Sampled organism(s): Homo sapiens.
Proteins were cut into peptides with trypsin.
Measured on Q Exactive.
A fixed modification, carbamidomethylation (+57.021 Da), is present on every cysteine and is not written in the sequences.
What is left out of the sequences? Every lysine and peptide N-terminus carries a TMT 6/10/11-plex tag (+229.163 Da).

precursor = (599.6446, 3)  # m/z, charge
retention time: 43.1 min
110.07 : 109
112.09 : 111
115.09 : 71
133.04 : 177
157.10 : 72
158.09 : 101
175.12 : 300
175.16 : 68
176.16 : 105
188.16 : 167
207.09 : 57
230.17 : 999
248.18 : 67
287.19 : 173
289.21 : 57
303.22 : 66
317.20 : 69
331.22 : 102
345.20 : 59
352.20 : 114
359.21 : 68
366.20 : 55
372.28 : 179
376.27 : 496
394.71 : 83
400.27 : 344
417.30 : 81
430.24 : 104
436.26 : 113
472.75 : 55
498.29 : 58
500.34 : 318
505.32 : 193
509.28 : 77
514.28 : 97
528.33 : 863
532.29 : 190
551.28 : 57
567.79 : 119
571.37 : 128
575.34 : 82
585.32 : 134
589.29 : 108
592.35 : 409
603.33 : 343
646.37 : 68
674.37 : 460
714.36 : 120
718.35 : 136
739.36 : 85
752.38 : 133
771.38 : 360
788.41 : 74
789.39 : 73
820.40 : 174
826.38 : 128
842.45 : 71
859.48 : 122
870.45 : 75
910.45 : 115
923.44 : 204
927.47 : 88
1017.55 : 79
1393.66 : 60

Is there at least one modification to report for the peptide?
Negative.

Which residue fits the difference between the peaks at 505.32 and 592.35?
The two peaks differ by 87.03; this matches serine (S), residue mass 87.03.

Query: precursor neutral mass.
In daltons, 1795.912, from (m/z − 1.00728) × 3.

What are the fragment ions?
376.27 -> y1, 505.32 -> y2, 592.35 -> y3, 752.38 -> y4, 910.45 -> y6, 359.21 -> b1, 366.20 -> b4 2+, 788.41 -> b5, 394.71 -> b5 2+, 472.75 -> b7 2+, 589.29 -> y9-H2O 2+, 498.29 -> b2-NH3, 585.32 -> b3-NH3, 714.36 -> b4-NH3, 771.38 -> b5-NH3, 870.45 -> b6-NH3, 927.47 -> b7-NH3, 331.22 -> a1, 112.09 -> immonium R-NH3, 133.04 -> immonium C(cam), 230.17 -> cleaved tag

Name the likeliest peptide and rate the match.
  ERSEGVGTCSEK (99%)